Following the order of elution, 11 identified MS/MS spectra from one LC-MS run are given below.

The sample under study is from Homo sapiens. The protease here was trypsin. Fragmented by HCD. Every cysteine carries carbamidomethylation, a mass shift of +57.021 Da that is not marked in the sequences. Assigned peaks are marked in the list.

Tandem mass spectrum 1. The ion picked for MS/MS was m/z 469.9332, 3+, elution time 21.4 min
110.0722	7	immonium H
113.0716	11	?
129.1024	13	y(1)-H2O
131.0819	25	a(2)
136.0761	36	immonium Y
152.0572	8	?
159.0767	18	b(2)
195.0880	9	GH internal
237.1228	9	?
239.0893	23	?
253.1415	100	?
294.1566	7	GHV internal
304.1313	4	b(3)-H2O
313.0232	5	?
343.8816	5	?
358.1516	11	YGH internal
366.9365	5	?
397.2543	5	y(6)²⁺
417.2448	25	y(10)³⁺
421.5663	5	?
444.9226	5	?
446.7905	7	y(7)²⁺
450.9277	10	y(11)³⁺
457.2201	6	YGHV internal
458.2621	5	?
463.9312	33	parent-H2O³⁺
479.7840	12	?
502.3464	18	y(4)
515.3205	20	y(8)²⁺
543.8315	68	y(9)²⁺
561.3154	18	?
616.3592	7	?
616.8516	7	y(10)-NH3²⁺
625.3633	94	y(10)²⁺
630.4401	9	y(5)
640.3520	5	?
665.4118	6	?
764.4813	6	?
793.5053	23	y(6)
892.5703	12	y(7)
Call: GTYGHVYKAKRK (prob. 0.99)
Modifications: none | Molecular formula: C64H102N20O16 | Share of listed intensity explained: 67% | Order not shown by the fragments: A9-K12

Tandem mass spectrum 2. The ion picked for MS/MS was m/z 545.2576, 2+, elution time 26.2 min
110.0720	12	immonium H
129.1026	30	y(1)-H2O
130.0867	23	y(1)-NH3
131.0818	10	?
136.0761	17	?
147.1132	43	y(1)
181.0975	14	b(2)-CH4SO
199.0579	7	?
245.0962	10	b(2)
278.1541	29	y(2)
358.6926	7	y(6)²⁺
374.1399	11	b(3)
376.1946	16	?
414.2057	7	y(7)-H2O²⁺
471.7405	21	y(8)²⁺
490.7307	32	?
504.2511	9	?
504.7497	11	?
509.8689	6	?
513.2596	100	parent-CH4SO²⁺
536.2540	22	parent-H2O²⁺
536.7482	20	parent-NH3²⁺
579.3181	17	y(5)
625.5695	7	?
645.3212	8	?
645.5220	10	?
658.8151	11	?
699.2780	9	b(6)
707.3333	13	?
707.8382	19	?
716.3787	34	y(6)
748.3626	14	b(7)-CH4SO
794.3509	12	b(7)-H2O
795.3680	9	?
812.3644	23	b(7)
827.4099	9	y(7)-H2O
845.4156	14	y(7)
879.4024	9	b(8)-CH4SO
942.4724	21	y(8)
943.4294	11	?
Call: M(+15.99)PEHSTLMK (prob. 0.99)
Modifications: oxidation on M1 | Molecular formula: C45H76N12O15S2 | Share of listed intensity explained: 73% | Order not shown by the fragments: S5-T6

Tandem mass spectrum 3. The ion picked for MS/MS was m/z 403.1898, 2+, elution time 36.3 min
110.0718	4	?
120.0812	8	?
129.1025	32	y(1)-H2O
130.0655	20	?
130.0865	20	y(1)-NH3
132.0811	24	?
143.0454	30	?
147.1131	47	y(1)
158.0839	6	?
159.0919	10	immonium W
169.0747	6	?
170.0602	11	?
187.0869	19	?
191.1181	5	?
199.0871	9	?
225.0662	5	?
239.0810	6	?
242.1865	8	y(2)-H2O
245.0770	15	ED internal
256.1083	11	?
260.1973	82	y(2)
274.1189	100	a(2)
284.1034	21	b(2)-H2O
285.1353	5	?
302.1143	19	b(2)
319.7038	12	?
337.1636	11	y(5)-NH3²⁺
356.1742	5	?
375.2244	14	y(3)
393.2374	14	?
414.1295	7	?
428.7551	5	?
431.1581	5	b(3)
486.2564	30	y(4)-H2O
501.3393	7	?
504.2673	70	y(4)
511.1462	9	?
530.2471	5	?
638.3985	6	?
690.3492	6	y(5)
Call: DWEDIK (prob. 0.99)
Modifications: none | Molecular formula: C36H52N8O13 | Share of listed intensity explained: 67% | Order not shown by the fragments: none

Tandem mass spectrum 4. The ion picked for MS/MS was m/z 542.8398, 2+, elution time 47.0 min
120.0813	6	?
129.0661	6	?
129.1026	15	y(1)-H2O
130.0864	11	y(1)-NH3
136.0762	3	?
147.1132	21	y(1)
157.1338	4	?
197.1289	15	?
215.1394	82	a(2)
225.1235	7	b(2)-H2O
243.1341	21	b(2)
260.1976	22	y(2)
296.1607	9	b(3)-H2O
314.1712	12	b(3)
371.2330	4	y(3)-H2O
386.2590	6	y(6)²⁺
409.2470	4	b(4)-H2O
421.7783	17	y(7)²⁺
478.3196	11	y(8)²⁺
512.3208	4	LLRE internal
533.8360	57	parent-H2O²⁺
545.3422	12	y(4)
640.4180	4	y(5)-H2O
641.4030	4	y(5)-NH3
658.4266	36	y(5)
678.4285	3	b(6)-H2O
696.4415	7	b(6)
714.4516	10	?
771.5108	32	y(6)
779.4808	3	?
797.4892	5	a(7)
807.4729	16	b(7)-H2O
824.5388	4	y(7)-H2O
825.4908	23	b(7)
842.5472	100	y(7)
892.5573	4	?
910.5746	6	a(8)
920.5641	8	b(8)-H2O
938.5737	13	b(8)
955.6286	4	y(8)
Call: EIALLRELK (prob. 0.99)
Modifications: none | Molecular formula: C49H89N13O14 | Share of listed intensity explained: 92% | Order not shown by the fragments: none

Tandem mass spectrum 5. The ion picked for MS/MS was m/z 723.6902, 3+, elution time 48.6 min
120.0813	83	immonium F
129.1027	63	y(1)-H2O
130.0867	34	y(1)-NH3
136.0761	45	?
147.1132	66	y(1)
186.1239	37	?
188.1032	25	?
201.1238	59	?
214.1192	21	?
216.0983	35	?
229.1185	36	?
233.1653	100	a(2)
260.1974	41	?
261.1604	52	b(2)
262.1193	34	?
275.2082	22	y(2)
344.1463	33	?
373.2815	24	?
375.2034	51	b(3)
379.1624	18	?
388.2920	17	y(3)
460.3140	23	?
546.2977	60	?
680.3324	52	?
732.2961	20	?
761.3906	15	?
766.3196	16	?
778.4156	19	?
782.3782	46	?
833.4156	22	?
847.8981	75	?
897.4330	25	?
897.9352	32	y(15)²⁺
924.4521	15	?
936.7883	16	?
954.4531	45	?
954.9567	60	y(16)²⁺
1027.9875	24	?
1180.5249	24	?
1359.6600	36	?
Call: IFNVM(+15.99)GFPADKDWEDIKK (prob. 0.90)
Modifications: oxidation on M5 | Molecular formula: C100H149N23O29S | Share of listed intensity explained: 38% | Order not shown by the fragments: I1-F2, V4-D15

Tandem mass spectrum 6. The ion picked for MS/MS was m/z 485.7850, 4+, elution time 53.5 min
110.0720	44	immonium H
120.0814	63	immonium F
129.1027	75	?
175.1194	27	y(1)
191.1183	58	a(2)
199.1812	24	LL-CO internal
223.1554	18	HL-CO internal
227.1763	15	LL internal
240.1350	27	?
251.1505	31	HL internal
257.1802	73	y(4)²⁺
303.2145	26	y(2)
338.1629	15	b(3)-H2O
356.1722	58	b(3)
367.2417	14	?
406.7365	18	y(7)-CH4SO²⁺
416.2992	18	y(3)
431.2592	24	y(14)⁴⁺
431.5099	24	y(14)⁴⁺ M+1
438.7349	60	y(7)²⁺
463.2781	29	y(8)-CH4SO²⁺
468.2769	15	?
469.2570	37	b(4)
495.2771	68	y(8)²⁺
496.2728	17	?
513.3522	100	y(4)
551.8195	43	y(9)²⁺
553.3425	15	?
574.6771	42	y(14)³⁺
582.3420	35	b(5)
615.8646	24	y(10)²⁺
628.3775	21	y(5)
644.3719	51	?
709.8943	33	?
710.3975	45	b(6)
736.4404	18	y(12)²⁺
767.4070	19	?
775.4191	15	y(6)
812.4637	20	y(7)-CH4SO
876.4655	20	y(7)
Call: AFHLLQKLLTM(+15.99)DPIKR (prob. 0.99)
Modifications: oxidation on M11 | Molecular formula: C89H150N24O22S | Share of listed intensity explained: 81% | Order not shown by the fragments: A1-F2

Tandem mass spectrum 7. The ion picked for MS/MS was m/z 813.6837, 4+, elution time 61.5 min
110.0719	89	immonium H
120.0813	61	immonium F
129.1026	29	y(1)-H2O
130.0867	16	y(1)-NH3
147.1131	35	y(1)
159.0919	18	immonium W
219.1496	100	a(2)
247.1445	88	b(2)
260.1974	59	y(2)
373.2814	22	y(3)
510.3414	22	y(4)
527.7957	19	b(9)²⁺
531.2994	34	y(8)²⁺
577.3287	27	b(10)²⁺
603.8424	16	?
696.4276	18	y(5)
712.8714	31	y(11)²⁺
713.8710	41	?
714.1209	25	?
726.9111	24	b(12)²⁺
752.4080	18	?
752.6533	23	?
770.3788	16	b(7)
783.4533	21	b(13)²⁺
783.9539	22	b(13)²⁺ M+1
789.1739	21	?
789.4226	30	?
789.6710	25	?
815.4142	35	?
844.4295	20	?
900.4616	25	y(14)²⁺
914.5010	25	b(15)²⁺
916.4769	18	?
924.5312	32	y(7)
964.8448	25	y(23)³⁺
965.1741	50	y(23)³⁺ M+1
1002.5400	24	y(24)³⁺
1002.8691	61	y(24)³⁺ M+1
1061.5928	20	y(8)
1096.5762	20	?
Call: VFLSHADRKVWLLFDYAEHDLWHIIK (prob. 0.99)
Modifications: none | Molecular formula: C157H227N39O37 | Share of listed intensity explained: 78% | Order not shown by the fragments: V1-F2, S4-D7, R8-K9, W11-L12, F14-D15, Y16-E18, D20-L21

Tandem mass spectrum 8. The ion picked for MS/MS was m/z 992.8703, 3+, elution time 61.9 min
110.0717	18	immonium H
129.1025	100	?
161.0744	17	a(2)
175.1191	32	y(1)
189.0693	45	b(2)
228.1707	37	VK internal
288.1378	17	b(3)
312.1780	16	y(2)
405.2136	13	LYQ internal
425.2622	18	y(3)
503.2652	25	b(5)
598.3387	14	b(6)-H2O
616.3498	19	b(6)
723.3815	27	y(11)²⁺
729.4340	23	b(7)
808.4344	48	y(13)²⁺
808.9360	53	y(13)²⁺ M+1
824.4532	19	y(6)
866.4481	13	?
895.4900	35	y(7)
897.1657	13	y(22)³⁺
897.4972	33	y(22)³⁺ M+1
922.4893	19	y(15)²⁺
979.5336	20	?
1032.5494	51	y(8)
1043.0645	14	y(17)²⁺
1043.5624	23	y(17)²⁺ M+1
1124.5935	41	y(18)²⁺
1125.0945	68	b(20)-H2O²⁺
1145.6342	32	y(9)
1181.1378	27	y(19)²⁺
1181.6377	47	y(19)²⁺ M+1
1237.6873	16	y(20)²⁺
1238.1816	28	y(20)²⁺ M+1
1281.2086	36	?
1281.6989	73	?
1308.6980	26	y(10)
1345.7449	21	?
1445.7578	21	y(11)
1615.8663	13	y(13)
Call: GMVKSLLYQILDGIHYLHANWVLHR (prob. 0.99)
Modifications: none | Molecular formula: C139H214N38O33S | Share of listed intensity explained: 78% | Order not shown by the fragments: G1-M2, K4-S5, Q9-I10, L11-D12, G13-I14, N20-V22

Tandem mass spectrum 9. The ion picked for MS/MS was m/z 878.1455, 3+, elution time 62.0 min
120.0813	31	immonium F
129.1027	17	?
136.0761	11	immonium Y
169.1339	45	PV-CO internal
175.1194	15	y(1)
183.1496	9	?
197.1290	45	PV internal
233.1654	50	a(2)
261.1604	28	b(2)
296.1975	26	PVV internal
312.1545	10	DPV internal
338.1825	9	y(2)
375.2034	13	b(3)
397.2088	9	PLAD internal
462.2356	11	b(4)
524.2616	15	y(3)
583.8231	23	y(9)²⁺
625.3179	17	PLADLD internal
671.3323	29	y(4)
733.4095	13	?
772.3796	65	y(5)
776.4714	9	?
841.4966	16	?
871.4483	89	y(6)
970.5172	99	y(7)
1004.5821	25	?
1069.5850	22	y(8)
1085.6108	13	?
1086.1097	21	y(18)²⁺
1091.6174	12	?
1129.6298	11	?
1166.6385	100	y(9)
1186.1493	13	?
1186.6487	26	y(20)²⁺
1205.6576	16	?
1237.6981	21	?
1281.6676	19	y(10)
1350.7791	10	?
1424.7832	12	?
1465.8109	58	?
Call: LFNSPLK(+42.01)PLADLDPVVVTFWYR (prob. 0.98)
Modifications: acetylation on K7 | Molecular formula: C128H190N28O32 | Share of listed intensity explained: 76% | Order not shown by the fragments: L1-F2, P5-L12

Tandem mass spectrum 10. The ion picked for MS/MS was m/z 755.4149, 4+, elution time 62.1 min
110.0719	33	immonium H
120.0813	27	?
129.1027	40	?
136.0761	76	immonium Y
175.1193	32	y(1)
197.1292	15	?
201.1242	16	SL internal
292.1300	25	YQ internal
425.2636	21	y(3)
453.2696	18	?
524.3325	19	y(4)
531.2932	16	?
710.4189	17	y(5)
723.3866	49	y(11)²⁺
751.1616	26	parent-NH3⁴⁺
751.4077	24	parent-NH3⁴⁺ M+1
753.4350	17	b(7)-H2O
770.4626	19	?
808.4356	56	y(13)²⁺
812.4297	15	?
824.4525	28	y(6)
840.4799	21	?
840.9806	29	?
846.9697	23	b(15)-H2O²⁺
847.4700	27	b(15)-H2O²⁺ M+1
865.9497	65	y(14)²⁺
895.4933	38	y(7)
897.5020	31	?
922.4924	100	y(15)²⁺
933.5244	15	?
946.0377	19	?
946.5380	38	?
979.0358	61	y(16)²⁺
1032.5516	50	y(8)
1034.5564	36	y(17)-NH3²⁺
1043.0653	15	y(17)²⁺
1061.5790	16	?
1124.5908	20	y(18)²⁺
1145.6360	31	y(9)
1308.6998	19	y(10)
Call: (+42.01)-GMVKSLLYQILDGIHYLHANWVLHR (prob. 0.85)
Modifications: acetylation on the N-terminus | Molecular formula: C141H216N38O34S | Share of listed intensity explained: 74% | Order not shown by the fragments: G1-L7, G13-I14, L23-H24

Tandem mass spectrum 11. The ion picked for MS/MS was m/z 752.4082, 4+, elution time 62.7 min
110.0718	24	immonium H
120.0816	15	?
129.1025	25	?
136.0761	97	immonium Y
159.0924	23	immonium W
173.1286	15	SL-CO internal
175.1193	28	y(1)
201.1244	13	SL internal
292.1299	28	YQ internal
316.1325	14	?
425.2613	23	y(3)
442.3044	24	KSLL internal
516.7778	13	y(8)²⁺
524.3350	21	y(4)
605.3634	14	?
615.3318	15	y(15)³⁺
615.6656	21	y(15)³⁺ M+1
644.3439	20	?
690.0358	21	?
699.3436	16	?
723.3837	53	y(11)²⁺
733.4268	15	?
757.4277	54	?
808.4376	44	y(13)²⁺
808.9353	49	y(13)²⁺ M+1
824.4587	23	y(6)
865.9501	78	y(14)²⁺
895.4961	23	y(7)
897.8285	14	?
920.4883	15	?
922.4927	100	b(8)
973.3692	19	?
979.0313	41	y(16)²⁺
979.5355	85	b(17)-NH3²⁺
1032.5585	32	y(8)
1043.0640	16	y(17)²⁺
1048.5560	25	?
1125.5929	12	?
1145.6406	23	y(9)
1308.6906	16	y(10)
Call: SMVKSLLYQILDGIHYLHANWVLHR (prob. 0.99)
Modifications: none | Molecular formula: C140H216N38O34S | Share of listed intensity explained: 77% | Order not shown by the fragments: S1-Y8, G13-I14, N20-W21, L23-H24